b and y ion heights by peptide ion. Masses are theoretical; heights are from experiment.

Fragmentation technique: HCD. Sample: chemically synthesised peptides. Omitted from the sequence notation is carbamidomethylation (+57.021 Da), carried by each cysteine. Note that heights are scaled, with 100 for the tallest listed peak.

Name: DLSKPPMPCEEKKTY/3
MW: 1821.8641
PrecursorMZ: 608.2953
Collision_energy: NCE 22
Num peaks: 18
182.081 16 y1
229.118 23 b2
283.129 6 y2
316.150 7 b3
319.679 8 b6^2
444.245 5 b4
527.747 36 y8^2
541.298 4 b5
641.794 5 y10^2
690.320 100 y11^2
754.368 11 y12^2
769.391 18 b7
770.879 9 b13^2
797.404 3 y6
797.884 83 y13^2
821.402 5 b14^2
957.435 3 y7
1054.487 9 y8

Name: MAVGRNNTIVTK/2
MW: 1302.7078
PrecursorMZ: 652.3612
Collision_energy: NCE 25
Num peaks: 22
147.113 31 y1
203.085 11 b2
248.160 100 y2
302.153 3 b3
347.229 49 y3
422.708 24 b8^2
460.313 6 y4
479.250 26 b9^2
501.788 3 y9^2
515.276 3 b5
528.785 13 b10^2
551.322 9 y10^2
561.361 2 y5
579.308 16 b11^2
586.841 5 y11^2
743.362 2 b7
844.409 18 b8
957.493 59 b9
1002.569 5 y9
1056.562 93 b10
1101.637 3 y10
1157.609 26 b11

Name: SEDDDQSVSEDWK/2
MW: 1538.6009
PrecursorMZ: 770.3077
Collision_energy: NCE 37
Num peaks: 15
147.113 24 y1
217.082 75 b2
332.109 60 b3
333.192 100 y2
447.136 9 b4
448.219 32 y3
562.163 7 b5
577.262 17 y4
664.294 80 y5
763.362 23 y6
850.394 38 y7
978.453 4 y8
1093.480 8 y9
1208.507 4 y10
1323.534 10 y11

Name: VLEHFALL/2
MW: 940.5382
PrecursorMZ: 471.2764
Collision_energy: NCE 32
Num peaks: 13
132.102 61 y1
213.160 8 b2
245.186 19 y2
313.668 3 b5^2
342.202 3 b3
349.187 3 b6^2
479.261 22 b4
600.350 4 y5
626.330 41 b5
697.367 100 b6
729.393 5 y6
810.451 20 b7
842.477 5 y7

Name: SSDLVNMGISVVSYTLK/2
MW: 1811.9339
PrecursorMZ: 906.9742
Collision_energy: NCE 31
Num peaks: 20
147.113 11 y1
260.197 8 y2
290.098 100 b3
361.245 16 y3
403.182 66 b4
502.251 21 b5
524.308 14 y4
611.340 36 y5
616.294 8 b6
710.408 25 y6
747.334 12 b7
804.356 8 b8
809.477 8 y7
896.509 56 y8
917.440 3 b9
1009.593 20 y9
1066.614 87 y10
1197.655 25 y11
1311.698 75 y12
1410.766 16 y13

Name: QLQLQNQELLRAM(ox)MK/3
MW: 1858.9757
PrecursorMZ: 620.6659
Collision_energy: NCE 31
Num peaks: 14
147.113 65 y1
242.150 78 b2
370.208 35 b3
496.226 9 y4
504.272 9 y8^2
568.302 35 y9^2
625.323 100 y10^2
689.352 100 y11^2
745.895 91 y12^2
765.411 26 y6
809.924 61 y13^2
878.495 26 y7
1007.538 39 y8
1135.596 9 y9

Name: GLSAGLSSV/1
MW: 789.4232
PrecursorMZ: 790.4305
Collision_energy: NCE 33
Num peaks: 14
118.086 7 y1
171.113 54 b2
205.118 46 y2
258.145 91 b3
292.150 46 y3
329.182 72 b4
386.203 100 b5
405.234 8 y4
462.256 11 y5
499.287 31 b6
533.293 8 y6
586.320 16 b7
620.325 5 y7
673.352 4 b8

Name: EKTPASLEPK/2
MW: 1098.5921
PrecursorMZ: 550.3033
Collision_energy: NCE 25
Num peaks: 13
244.166 33 y2
258.145 26 b2
359.193 41 b3
371.211 5 y7^2
373.208 3 y3
421.735 8 y8^2
485.782 10 y9^2
486.292 5 y4
573.324 8 y5
644.361 5 y6
741.414 100 y7
842.462 59 y8
856.441 8 b8

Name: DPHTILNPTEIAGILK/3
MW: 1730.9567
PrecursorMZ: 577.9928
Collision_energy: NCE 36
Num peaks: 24
147.113 54 y1
187.144 16 y3^2
213.087 8 b2
260.197 68 y2
339.184 3 b6^2
350.146 22 b3
373.281 11 y3
396.206 4 b7^2
430.302 58 y4
444.732 9 b8^2
451.194 34 b4
471.287 38 y9^2
501.340 84 y5
528.308 3 y10^2
559.777 1 b10^2
564.278 39 b5
614.424 67 y6
677.362 57 b6
743.466 100 y7
791.405 50 b7
844.514 51 y8
888.457 1 b8
941.567 30 y9
1118.548 3 b10

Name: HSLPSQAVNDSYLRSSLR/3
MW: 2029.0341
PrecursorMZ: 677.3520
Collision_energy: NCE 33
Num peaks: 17
175.119 12 y1
225.098 30 b2
288.203 1 y2
338.182 8 b3
462.267 2 y4
491.277 19 y8^2
605.812 1 y10^2
650.326 3 b6
655.347 3 y11^2
690.865 5 y12^2
721.363 3 b7
754.894 3 y13^2
798.410 8 y14^2
846.937 100 y15^2
903.479 35 y16^2
946.995 38 y17^2
981.548 7 y8

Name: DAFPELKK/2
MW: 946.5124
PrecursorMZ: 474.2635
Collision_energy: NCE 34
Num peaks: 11
147.113 41 y1
187.071 36 b2
275.208 17 y2
307.697 29 y5^2
334.140 5 b3
381.231 22 y6^2
388.292 18 y3
416.750 2 y7^2
517.334 7 y4
614.387 100 y5
761.456 19 y6

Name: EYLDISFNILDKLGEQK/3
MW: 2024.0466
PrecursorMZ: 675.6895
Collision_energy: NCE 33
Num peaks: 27
147.113 17 y1
275.171 22 y2
293.113 51 b2
351.711 2 y6^2
404.214 5 y3
406.197 2 b3
409.224 2 y7^2
461.235 47 y4
465.766 6 y8^2
521.224 6 b4
522.308 8 y9^2
574.320 32 y5
579.330 25 y10^2
652.864 30 y11^2
696.380 100 y12^2
702.414 42 y6
752.922 38 y13^2
810.436 49 y14^2
811.427 19 b14^2
817.441 53 y7
866.978 25 y15^2
930.525 90 y8
948.509 2 y16^2
1043.609 26 y9
1157.652 32 y10
1304.721 10 y11
1391.753 13 y12

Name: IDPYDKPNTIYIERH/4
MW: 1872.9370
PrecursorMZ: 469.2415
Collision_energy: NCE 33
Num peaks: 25
156.077 44 y1
156.593 5 y2^2
229.118 64 b2
277.656 8 y4^2
312.178 18 y2
359.188 23 y5^2
381.537 2 y9^3
415.730 4 y6^2
424.235 2 y10^3
441.220 49 y3
462.577 3 y11^3
466.253 2 y7^2
516.932 7 y12^3
523.275 2 y8^2
549.283 17 y13^3
554.305 53 y4
571.801 17 y9^2
635.849 10 y10^2
693.362 12 y11^2
717.368 100 y5
774.894 16 y12^2
830.452 10 y6
931.500 5 y7
1045.542 3 y8
1142.595 15 y9